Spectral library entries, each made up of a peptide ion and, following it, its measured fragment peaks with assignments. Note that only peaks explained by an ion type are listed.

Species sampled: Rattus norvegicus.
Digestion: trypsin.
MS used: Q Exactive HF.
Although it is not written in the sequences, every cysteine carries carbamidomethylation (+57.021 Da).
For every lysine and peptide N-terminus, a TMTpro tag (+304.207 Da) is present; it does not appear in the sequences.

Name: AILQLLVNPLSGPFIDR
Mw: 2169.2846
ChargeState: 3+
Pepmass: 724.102
mz_values: [120.081, 175.119, 183.149, 199.180, 211.144, 214.119, 217.133, 227.175, 242.150, 245.129, 290.146, 298.176, 305.214, 325.187, 348.257, 355.234, 376.251, 461.340, 489.335, 602.419, 630.324, 647.351, 687.345, 702.484, 704.372, 730.478, 791.404, 815.569, 843.562, 904.488, 928.651, 956.646, 983.532, 984.521, 1001.541, 1055.714, 1097.575, 1098.559, 1115.584, 1169.756, 1197.623, 1214.653, 1327.737]
intensity_values: [4, 11, 6, 1, 2, 2, 1, 1, 5, 1, 2, 1, 2, 2, 56, 1, 7, 1, 30, 38, 1, 8, 2, 3, 15, 100, 27, 3, 56, 10, 1, 15, 1, 2, 58, 4, 1, 5, 36, 2, 2, 16, 4]
ion: ["F immonium", "y1", "int PL-CO", "int IL-CO", "int PL", "int VN", "int PF-CO", "int IL", "int LQ", "int PF", "y2", "int PLS", "whole tag", "int NPL", "a1", "int ILQ", "b1", "a2", "b2", "b3", "y5-NH3", "y5", "y6-NH3", "a4", "y6", "b4", "y7", "a5", "b5", "y8", "a6", "b6", "y9-H2O", "y9-NH3", "y9", "b7", "y10-H2O", "y10-NH3", "y10", "b8", "y11-NH3", "y11", "y12"]
Match confidence: 99%

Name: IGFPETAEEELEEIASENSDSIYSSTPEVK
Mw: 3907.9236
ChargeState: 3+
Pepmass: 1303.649
mz_values: [202.082, 227.103, 241.082, 243.134, 259.092, 305.214, 326.171, 354.166, 372.176, 388.135, 390.304, 418.298, 451.320, 475.320, 501.220, 528.230, 550.388, 594.393, 622.388, 657.273, 679.431, 776.484, 848.483, 877.531, 931.520, 949.532, 964.563, 1002.558, 1020.569, 1033.586, 1051.595, 1131.600, 1149.611, 1196.646, 1214.659, 1260.644, 1278.654, 1327.741, 1379.698, 1389.686, 1407.697, 1414.776, 1502.771, 1520.781, 1529.805, 1616.835, 1631.810, 1649.823, 1730.878, 1778.865, 1891.950, 1962.986]
intensity_values: [2, 2, 3, 4, 10, 3, 2, 3, 6, 3, 2, 14, 31, 5, 2, 3, 13, 5, 41, 4, 3, 100, 16, 18, 4, 16, 16, 13, 25, 2, 25, 2, 32, 3, 31, 2, 28, 3, 2, 4, 43, 4, 2, 24, 2, 2, 2, 18, 3, 19, 11, 6]
ion: ["int NS", "int PE", "int EE-H2O", "int EL", "int EE", "whole tag", "int PEV", "int EEL-H2O", "int EEL", "int EEE", "a1", "b1", "y1", "b2", "int EEEL", "int PETAE", "y2", "a3", "b3", "int PETAEE", "y3", "y4", "b5", "y5", "b6-H2O", "b6", "y6", "b7-H2O", "b7", "y7-H2O", "y7", "b8-H2O", "b8", "y8-H2O", "y8", "b9-H2O", "b9", "y9", "a10", "b10-H2O", "b10", "y10", "b11-H2O", "b11", "y11", "y12", "b12-H2O", "b12", "y13", "b13", "b14", "b15"]
Match confidence: 99%

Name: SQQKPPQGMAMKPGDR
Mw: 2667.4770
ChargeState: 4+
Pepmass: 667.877
mz_values: [175.119, 305.214, 392.246, 427.193, 444.220, 520.305, 648.363, 876.522, 1007.563, 1052.669, 1080.665, 1177.717, 1266.661, 1377.692, 1394.720, 1402.828, 1491.772, 1571.800, 1588.824, 2021.126]
intensity_values: [29, 12, 5, 5, 24, 6, 12, 5, 5, 14, 60, 5, 14, 4, 6, 6, 33, 6, 100, 7]
ion: ["y1", "whole tag", "b1", "y4-NH3", "y4", "b2", "b3", "y5", "y6", "a4", "b4", "b5", "y9", "y10-NH3", "y10", "b7", "y11", "y12-NH3", "y12", "y13"]
Match confidence: 99%

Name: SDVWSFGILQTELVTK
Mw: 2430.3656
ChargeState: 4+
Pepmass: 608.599
mz_values: [120.081, 159.092, 201.123, 207.113, 212.103, 213.087, 230.114, 231.098, 235.108, 242.150, 292.129, 305.215, 318.181, 325.187, 343.197, 344.182, 405.213, 451.320, 472.240, 507.273, 534.357, 552.368, 578.347, 606.342, 633.426, 651.436, 764.430, 764.520, 792.421, 861.442, 879.453, 893.563, 976.600, 994.612, 1008.511, 1026.521, 1065.533, 1083.544, 1168.636, 1178.617, 1196.627, 1309.712, 1520.806]
intensity_values: [49, 49, 3, 5, 5, 3, 4, 5, 3, 8, 7, 6, 3, 6, 3, 4, 2, 42, 3, 47, 3, 100, 6, 69, 4, 33, 6, 15, 29, 32, 26, 6, 2, 8, 9, 4, 7, 46, 4, 5, 20, 8, 4]
ion: ["F immonium", "W immonium", "int VT", "int SF-CO", "int QT-H2O", "int TE-H2O", "int QT", "int TE", "int SF", "int LQ", "int SFG", "whole tag", "int FGI", "int LQT-H2O", "int LQT", "int TEL", "int SFGI", "y1", "int LQTE", "b2", "y2-H2O", "y2", "a3", "b3", "y3-H2O", "y3", "a4", "y4", "b4", "b5-H2O", "b5", "y5", "y6-H2O", "y6", "b6-H2O", "b6", "b7-H2O", "b7", "a8", "b8-H2O", "b8", "b9", "b11-H2O"]
Match confidence: 99%